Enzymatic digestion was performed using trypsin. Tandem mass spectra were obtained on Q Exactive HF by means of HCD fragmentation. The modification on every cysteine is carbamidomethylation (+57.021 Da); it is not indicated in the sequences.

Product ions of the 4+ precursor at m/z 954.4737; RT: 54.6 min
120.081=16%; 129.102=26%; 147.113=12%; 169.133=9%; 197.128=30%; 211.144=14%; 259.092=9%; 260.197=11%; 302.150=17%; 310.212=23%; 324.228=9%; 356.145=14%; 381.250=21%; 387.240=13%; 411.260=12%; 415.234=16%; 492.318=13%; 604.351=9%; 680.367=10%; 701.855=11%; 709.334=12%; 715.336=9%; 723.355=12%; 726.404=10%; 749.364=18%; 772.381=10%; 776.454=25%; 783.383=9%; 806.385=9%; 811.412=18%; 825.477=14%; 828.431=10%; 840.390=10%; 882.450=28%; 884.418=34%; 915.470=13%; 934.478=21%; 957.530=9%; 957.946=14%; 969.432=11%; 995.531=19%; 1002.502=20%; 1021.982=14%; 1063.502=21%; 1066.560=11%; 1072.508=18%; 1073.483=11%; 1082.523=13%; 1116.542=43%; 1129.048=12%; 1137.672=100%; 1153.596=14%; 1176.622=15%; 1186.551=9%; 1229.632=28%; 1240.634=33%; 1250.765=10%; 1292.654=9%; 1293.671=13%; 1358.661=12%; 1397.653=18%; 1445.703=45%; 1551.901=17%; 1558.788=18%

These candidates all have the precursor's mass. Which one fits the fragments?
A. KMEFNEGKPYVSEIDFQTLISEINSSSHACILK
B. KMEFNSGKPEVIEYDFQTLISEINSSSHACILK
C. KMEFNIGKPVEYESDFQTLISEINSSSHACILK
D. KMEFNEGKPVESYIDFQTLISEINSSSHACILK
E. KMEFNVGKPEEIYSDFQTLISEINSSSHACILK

Choice E (KMEFNVGKPEEIYSDFQTLISEINSSSHACILK). Looking at matched b and y ions, we get 18 for A, 18 for B, 19 for C, 18 for D and 23 for E.

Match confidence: 0.99
Fragment annotation: 147.11 is y1, 260.20 is y2, 604.35 is y5, 828.43 is y7, 915.47 is y8, 1002.50 is y9, 1116.54 is y10, 1229.63 is y11, 1358.66 is y12, 1445.70 is y13, 723.36 is y13++, 1558.79 is y14, 749.36 is b6, 806.39 is b7, 934.48 is b8, 701.86 is b12++, 783.38 is b13++, 884.42 is b15++, 957.95 is b16++, 1021.98 is b17++, 1072.51 is b18++, 715.34 is b18+++, 1129.05 is b19++, 129.10 is y1-H2O, 811.41 is y7-NH3, 1063.50 is b18-H2O++, 259.09 is internal EE, 356.15 is internal PEE, 120.08 is imm(F)